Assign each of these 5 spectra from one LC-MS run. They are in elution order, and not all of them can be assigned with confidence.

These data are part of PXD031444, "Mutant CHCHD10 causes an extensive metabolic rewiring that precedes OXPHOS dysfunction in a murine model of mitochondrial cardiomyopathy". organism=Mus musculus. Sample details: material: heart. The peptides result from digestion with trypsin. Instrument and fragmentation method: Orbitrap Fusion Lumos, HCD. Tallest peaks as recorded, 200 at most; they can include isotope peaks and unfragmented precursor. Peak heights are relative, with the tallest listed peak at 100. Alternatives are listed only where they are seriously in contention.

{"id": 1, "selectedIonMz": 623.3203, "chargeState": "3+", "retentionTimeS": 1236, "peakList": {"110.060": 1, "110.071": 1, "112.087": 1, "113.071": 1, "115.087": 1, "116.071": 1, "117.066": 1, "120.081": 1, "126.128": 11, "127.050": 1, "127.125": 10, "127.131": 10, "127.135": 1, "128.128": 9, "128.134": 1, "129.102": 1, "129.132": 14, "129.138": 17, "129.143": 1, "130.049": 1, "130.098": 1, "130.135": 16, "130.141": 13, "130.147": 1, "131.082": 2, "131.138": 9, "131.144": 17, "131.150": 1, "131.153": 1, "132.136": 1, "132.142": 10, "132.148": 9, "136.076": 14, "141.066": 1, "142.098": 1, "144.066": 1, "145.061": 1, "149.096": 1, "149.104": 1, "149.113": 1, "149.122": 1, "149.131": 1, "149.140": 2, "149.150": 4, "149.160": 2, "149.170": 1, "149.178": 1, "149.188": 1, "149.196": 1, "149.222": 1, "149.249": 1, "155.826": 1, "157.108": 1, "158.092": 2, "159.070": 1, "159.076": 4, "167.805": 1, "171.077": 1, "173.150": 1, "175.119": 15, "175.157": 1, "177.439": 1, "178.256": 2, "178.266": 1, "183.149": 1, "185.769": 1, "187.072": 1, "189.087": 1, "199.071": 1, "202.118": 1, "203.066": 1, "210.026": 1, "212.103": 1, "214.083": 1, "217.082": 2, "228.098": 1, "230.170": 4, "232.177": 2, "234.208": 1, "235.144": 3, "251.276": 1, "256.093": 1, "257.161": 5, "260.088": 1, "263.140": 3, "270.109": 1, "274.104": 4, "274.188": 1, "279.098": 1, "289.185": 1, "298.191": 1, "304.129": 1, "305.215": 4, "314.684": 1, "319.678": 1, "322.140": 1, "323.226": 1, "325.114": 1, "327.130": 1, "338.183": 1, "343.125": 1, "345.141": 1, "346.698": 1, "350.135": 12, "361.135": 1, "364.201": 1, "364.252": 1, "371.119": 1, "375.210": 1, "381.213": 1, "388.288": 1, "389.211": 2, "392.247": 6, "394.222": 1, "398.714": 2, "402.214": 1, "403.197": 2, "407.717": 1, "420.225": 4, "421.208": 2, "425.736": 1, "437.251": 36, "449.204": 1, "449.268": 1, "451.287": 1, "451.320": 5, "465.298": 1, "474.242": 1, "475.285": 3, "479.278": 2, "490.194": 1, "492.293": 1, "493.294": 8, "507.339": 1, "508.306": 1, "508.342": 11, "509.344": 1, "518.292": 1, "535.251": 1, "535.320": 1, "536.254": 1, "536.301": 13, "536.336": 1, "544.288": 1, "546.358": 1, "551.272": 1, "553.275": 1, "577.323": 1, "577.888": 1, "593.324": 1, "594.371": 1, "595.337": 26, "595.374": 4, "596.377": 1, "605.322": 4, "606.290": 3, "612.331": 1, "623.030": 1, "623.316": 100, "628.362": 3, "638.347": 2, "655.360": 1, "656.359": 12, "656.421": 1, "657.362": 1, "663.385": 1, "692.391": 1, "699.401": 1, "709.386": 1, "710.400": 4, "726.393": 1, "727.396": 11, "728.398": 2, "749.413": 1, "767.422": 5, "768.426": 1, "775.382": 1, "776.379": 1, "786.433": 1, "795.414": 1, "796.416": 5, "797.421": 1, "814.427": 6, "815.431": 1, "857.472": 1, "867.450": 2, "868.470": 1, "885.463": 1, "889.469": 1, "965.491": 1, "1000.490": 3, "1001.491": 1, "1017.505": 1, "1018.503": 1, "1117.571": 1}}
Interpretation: (+304.21)-STYASADTGDSGK(+304.21)
Estimated confidence: 0.99
Ions assigned:
126.128 → tag reporter
127.125 → tag reporter
127.131 → tag reporter
127.135 → tag reporter
128.128 → tag reporter
128.134 → tag reporter
129.132 → tag reporter
129.138 → tag reporter
129.143 → tag reporter
130.135 → tag reporter
130.141 → tag reporter
130.147 → tag reporter
131.138 → tag reporter
131.144 → tag reporter
131.150 → tag reporter
132.136 → tag reporter
132.142 → tag reporter
132.148 → tag reporter
136.076 → Y immonium
256.093 → internal-SAD-H2O
260.088 → internal-GDS
274.104 → internal-SAD
289.185 → y3-H2O(2+)
298.191 → y3(2+)
304.129 → internal-YAS-H2O
305.215 → cleaved tag
322.140 → internal-YAS
345.141 → internal-ASAD
346.698 → y4-H2O(2+)
361.135 → internal-TGDS
364.252 → a1
375.210 → y5-H2O(2+)
392.247 → b1
425.736 → y6-H2O(2+)
451.320 → y1
465.298 → a2
475.285 → b2-H2O
493.294 → b2
508.342 → y2
509.344 → y2 M+1
595.374 → y3
596.377 → y3 M+1
628.362 → a3
638.347 → b3-H2O
656.359 → b3
657.362 → b3 M+1
692.391 → y4-H2O
699.401 → a4
709.386 → b4-H2O
710.400 → y4
727.396 → b4
728.398 → b4 M+1
749.413 → y5-H2O
767.422 → y5
768.426 → y5 M+1
786.433 → a5
796.416 → b5-H2O
797.421 → b5-H2O M+1
814.427 → b5
815.431 → b5 M+1
857.472 → a6
867.450 → b6-H2O
868.470 → y6
885.463 → b6
965.491 → y7-H2O
1000.490 → b7
1001.491 → b7 M+1

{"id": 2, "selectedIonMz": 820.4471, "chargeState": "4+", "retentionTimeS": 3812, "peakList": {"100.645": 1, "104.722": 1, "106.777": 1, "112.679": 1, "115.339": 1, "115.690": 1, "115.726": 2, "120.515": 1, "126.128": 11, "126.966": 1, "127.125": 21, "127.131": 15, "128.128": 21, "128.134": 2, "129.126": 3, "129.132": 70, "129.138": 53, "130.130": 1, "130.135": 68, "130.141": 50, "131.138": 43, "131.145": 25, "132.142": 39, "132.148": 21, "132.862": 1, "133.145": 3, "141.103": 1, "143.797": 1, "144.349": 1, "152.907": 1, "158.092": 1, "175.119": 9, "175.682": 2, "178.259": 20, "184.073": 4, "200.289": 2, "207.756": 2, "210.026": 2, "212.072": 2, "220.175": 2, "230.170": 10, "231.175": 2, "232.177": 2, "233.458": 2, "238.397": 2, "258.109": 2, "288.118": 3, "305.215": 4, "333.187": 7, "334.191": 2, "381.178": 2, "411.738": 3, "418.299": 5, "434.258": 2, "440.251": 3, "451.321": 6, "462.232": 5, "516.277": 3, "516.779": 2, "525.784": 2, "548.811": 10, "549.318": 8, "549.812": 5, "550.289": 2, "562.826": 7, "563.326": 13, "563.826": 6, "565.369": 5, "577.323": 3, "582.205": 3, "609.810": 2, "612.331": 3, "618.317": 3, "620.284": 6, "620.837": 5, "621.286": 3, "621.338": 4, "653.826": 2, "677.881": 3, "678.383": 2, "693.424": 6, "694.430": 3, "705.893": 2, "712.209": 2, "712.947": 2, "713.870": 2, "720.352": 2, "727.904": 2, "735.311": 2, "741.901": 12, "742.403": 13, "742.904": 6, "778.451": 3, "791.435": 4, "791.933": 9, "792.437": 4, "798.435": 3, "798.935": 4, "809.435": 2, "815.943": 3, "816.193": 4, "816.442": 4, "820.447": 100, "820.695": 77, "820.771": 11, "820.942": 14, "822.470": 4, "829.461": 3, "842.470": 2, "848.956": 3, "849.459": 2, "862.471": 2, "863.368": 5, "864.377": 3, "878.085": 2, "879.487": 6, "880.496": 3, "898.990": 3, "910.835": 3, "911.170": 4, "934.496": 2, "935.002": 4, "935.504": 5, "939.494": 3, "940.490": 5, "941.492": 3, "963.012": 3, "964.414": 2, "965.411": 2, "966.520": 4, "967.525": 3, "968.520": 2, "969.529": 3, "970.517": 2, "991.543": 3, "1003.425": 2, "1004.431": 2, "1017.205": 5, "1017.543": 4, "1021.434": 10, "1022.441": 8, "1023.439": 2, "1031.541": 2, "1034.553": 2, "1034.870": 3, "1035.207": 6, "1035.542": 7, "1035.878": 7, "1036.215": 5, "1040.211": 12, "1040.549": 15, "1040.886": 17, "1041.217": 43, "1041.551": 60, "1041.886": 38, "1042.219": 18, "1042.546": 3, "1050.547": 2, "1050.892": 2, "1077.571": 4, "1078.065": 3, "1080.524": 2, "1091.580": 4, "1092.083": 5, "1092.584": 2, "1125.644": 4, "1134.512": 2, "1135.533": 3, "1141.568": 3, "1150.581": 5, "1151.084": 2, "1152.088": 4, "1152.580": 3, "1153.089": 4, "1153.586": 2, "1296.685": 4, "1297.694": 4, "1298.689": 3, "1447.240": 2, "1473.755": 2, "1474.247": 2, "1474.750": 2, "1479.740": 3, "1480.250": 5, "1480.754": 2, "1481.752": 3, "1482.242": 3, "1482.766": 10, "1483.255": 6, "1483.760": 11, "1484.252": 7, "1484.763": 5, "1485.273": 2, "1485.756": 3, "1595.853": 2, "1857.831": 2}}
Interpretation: (+304.21)-EDK(+304.21)DGSLEVTGQLGDVMK(+304.21)ESAR as its M+2 isotope
Estimated confidence: 0.60
Also possible: (+304.21)-EDK(+304.21)DGSLEVTGQ(+0.98)LGDVMK(+304.21)ESAR as its M+1 isotope (0.40)
Ions assigned (first sequence):
126.128 → tag reporter
127.125 → tag reporter
127.131 → tag reporter
128.128 → tag reporter
128.134 → tag reporter
129.126 → tag reporter
129.132 → tag reporter
129.138 → tag reporter
130.130 → tag reporter
130.135 → tag reporter
130.141 → tag reporter
131.138 → tag reporter
131.145 → tag reporter
132.142 → tag reporter
132.148 → tag reporter
133.145 → tag reporter
158.092 → y1-NH3
175.119 → y1
305.215 → cleaved tag
333.187 → y3
334.191 → y3 M+1
434.258 → b1
462.232 → y4
548.811 → b4(2+)
549.318 → b4(2+) M+1
562.826 → y7(2+)
563.326 → y7(2+) M+1
563.826 → y7(2+) M+2
577.323 → b5(2+)
612.331 → b6-NH3(2+)
620.837 → b6(2+)
621.338 → b6(2+) M+1
741.901 → b8(2+)
742.403 → b8(2+) M+1
742.904 → b8(2+) M+2
791.435 → b9(2+)
791.933 → b9(2+) M+1
792.437 → b9(2+) M+2
934.496 → b12(2+)
935.002 → b12(2+) M+1
935.504 → b12(2+) M+2
1296.685 → y9
1297.694 → y9 M+1
1298.689 → y9 M+2

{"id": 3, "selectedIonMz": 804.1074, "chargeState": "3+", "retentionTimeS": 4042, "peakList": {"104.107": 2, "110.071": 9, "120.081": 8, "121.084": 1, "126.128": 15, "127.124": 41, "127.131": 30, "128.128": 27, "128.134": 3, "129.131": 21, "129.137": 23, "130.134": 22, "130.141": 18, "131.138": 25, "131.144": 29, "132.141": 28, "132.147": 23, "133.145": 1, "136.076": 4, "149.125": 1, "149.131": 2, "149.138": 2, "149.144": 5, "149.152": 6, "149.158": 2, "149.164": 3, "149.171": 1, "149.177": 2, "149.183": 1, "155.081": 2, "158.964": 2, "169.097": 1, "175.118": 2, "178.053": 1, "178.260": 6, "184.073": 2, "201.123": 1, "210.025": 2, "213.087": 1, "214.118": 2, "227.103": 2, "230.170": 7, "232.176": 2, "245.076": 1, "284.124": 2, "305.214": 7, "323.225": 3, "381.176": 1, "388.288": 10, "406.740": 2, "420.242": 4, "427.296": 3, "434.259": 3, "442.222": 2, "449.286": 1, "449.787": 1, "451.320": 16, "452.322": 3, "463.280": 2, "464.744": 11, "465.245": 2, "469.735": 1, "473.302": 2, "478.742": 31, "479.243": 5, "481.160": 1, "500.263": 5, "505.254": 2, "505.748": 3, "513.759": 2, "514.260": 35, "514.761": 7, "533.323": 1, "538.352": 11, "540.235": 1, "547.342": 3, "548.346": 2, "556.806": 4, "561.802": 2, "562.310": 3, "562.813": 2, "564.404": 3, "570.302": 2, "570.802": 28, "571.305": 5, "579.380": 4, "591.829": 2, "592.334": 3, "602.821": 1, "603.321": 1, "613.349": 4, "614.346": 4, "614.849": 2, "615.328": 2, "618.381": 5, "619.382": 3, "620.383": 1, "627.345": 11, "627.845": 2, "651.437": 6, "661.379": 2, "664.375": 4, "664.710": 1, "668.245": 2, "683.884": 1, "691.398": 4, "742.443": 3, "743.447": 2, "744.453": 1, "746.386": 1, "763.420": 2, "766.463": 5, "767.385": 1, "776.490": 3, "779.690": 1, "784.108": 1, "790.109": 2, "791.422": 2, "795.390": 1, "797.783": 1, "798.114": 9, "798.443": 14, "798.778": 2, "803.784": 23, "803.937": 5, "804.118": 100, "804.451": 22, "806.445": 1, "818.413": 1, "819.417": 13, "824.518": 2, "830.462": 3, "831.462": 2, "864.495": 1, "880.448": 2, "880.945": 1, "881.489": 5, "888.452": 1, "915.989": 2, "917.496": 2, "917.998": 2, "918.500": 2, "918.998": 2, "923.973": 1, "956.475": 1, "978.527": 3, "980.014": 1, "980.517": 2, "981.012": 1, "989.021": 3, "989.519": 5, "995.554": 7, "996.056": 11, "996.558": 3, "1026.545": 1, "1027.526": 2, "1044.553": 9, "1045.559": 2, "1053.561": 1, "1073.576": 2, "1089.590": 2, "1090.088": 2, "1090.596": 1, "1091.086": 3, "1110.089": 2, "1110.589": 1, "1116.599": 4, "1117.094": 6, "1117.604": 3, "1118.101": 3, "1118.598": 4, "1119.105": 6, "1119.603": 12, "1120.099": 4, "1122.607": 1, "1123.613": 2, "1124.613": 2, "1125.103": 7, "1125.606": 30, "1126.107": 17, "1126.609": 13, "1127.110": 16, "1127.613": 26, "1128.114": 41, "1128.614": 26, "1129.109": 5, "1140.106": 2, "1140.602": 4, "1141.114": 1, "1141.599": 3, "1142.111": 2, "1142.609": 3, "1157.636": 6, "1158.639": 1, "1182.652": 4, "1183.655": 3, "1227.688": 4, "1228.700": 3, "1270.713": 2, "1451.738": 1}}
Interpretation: (+304.21)-DNGK(+100.02)HALIIYDDLSK(+304.21)
Estimated confidence: 0.85
Ions assigned:
110.071 → H immonium
126.128 → tag reporter
127.124 → tag reporter
127.131 → tag reporter
128.128 → tag reporter
128.134 → tag reporter
129.131 → tag reporter
129.137 → tag reporter
130.134 → tag reporter
130.141 → tag reporter
131.138 → tag reporter
131.144 → tag reporter
132.141 → tag reporter
132.147 → tag reporter
133.145 → tag reporter
136.076 → Y immonium
201.123 → internal-LS
305.214 → cleaved tag
420.242 → b1
451.320 → y1
452.322 → y1 M+1
469.735 → b5-H2O(2+)
478.742 → b5(2+)
479.243 → b5(2+) M+1
505.254 → b6-H2O(2+)
505.748 → b6-NH3(2+)
514.260 → b6(2+)
514.761 → b6(2+) M+1
538.352 → y2
561.802 → b7-H2O(2+)
570.802 → b7(2+)
571.305 → b7(2+) M+1
627.345 → b8(2+)
627.845 → b8(2+) M+1
651.437 → y3
683.884 → b9(2+)
766.463 → y4
791.422 → a4
819.417 → b4
880.448 → b12(2+)
880.945 → b12(2+) M+1
881.489 → y5
956.475 → b5
1026.545 → y6-H2O
1044.553 → y6
1045.559 → y6 M+1
1140.602 → b7
1141.599 → b7 M+1
1142.609 → b7 M+2
1157.636 → y7
1158.639 → y7 M+1
1270.713 → y8

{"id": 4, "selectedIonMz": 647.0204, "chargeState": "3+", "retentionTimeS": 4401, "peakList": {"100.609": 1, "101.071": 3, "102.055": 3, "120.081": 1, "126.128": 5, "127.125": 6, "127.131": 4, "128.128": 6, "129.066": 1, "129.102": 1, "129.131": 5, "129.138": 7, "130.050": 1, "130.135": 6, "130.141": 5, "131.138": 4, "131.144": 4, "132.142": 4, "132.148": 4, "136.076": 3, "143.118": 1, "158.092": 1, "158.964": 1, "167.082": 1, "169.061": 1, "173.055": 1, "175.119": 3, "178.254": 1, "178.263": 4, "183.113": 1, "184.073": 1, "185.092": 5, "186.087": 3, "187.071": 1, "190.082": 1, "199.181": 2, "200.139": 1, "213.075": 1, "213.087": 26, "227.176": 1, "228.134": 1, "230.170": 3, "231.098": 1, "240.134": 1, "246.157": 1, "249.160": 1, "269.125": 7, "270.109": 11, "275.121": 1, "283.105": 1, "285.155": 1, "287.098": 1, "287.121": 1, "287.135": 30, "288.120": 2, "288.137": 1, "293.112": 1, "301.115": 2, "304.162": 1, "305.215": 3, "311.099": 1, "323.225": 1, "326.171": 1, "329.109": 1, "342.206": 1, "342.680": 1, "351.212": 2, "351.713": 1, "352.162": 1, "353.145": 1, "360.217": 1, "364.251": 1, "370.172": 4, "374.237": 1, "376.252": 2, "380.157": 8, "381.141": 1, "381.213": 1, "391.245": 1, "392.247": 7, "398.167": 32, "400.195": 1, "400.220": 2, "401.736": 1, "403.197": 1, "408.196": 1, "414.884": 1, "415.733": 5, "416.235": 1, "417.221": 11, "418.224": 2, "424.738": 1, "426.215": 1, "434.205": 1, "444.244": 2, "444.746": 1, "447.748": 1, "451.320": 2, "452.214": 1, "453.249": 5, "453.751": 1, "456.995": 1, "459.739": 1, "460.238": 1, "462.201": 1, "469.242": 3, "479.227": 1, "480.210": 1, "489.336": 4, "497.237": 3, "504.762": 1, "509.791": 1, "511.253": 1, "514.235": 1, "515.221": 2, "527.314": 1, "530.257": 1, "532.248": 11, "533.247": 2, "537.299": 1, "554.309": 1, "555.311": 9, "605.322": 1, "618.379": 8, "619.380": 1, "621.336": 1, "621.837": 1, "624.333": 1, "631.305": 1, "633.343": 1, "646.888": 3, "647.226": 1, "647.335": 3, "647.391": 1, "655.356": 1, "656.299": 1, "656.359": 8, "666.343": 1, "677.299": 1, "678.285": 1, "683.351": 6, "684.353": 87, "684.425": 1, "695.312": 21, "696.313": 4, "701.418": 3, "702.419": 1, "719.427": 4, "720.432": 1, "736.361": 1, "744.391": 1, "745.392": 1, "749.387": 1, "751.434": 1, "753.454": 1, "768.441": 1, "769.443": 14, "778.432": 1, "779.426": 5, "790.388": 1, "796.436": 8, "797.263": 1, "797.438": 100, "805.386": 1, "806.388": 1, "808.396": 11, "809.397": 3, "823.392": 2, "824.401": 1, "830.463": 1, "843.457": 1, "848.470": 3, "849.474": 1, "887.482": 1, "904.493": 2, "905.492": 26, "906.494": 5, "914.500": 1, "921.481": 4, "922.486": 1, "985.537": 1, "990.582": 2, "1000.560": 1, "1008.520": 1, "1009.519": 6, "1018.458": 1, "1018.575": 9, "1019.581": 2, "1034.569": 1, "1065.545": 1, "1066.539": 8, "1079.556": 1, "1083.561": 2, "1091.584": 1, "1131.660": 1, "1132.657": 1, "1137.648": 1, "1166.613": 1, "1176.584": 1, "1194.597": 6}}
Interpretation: (+304.21)-ALETEGLLLYN(+0.98)GNAR
Estimated confidence: 0.98
Ions assigned:
102.055 → E immonium
126.128 → tag reporter
127.125 → tag reporter
127.131 → tag reporter
128.128 → tag reporter
129.131 → tag reporter
129.138 → tag reporter
130.135 → tag reporter
130.141 → tag reporter
131.138 → tag reporter
131.144 → tag reporter
132.142 → tag reporter
132.148 → tag reporter
136.076 → Y immonium
158.092 → y1-NH3
175.119 → y1
246.157 → y2
270.109 → internal-TEG-H2O
287.098 → internal-N(+0.98)GN
288.120 → internal-TEG
305.215 → cleaved tag
376.252 → b1
400.195 → y4-NH3
417.221 → y4
418.224 → y4 M+1
489.336 → b2
515.221 → y5-NH3
532.248 → y5
533.247 → y5 M+1
618.379 → b3
619.380 → b3 M+1
678.285 → y6-NH3
695.312 → y6
696.313 → y6 M+1
701.418 → b4-H2O
702.419 → b4-H2O M+1
719.427 → b4
720.432 → b4 M+1
808.396 → y7
809.397 → y7 M+1
830.463 → b5-H2O
848.470 → b5
849.474 → b5 M+1
887.482 → b6-H2O
905.492 → b6
906.494 → b6 M+1
921.481 → y8
922.486 → y8 M+1
990.582 → a7
1000.560 → b7-H2O
1018.575 → b7
1019.581 → b7 M+1
1034.569 → y9
1091.584 → y10
1131.660 → b8
1132.657 → b8 M+1

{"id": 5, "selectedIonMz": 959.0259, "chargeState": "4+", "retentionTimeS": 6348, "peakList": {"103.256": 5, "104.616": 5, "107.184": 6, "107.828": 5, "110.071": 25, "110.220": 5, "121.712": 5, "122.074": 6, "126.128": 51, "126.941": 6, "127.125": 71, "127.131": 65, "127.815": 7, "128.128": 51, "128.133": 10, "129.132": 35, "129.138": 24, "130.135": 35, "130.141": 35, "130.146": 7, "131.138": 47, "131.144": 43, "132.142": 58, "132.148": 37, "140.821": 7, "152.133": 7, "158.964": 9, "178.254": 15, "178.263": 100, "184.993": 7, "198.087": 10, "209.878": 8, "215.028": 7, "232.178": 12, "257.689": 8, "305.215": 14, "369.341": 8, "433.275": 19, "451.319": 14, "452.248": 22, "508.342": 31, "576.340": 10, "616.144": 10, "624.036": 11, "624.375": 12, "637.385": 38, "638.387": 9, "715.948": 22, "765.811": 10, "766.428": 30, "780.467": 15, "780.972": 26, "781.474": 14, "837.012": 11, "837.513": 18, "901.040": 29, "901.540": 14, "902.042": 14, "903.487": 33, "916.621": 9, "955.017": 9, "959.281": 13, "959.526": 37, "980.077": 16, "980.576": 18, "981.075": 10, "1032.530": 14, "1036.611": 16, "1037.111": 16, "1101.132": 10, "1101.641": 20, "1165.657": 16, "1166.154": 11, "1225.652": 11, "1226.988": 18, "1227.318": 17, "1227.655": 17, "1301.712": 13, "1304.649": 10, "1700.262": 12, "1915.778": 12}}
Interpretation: (+304.21)-QLE(-18.01)VEK(+304.21)LELQSALEEAEASLEHEEGK(+304.21)
Estimated confidence: 0.40
Also possible: (+304.21)-QLEVE(-18.01)K(+304.21)LELQSALEEAEASLEHEEGK(+304.21) (0.40); (+304.21)-QLEVEK(+304.21)LE(-18.01)LQSALEEAEASLEHEEGK(+304.21) (0.05)
Ions assigned (first sequence):
110.071 → H immonium
126.128 → tag reporter
127.125 → tag reporter
127.131 → tag reporter
128.128 → tag reporter
128.133 → tag reporter
129.132 → tag reporter
129.138 → tag reporter
130.135 → tag reporter
130.141 → tag reporter
130.146 → tag reporter
131.138 → tag reporter
131.144 → tag reporter
132.142 → tag reporter
132.148 → tag reporter
305.215 → cleaved tag
433.275 → b1
451.319 → y1
452.248 → y5(2+)
508.342 → y2
637.385 → y3
638.387 → y3 M+1
715.948 → b7(2+)
766.428 → y4
780.467 → b8(2+)
780.972 → b8(2+) M+1
781.474 → b8(2+) M+2
837.012 → b9(2+)
837.513 → b9(2+) M+1
901.040 → b10(2+)
901.540 → b10(2+) M+1
902.042 → b10(2+) M+2
903.487 → y5
980.077 → b12(2+)
980.576 → b12(2+) M+1
981.075 → b12(2+) M+2
1032.530 → y6
1036.611 → b13(2+)
1037.111 → b13(2+) M+1
1101.132 → b14(2+)
1101.641 → b14(2+) M+1
1165.657 → b15(2+)
1166.154 → b15(2+) M+1